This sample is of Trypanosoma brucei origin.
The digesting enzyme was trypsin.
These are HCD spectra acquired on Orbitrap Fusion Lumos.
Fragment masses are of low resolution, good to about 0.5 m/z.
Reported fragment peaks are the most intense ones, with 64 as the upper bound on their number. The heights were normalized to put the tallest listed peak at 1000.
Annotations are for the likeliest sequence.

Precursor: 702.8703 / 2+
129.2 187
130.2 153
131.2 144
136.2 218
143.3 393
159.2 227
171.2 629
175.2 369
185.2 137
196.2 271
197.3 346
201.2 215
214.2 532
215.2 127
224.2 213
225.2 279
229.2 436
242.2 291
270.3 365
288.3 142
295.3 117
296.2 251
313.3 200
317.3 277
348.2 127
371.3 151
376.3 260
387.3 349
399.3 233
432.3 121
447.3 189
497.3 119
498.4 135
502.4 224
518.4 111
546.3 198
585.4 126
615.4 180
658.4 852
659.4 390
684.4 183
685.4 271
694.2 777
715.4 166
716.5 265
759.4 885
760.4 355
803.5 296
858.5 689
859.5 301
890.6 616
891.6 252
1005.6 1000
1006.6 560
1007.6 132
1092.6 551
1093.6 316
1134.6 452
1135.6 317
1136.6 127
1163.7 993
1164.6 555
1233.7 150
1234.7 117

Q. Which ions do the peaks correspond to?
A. 175.2 y1 +R, 288.3 y2 +L, 387.3 y3 +V, 502.4 y4 +D, 615.4 y5 +L, 716.5 y6 +T, 803.5 y7 +S, 890.6 y8 +S, 1005.6 y9 +D, 1092.6 y10 +S, 1163.7 y11 +A, 242.2 b2 +QL, 313.3 b3 +A, 270.3 y2-H2O, 224.2 b2-H2O, 225.2 b2-NH3, 295.3 b3-H2O, 296.2 b3-NH3, 497.3 b5-H2O, 498.4 b5-NH3, 585.4 b6-NH3, 214.2 a2, 694.2 p-H2O^2+, 891.6 y8 13C, 1006.6 y9 13C, 1093.6 y10 13C, 1164.6 y11 13C

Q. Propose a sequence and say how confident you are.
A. QLASDSSTLDVLR, 99%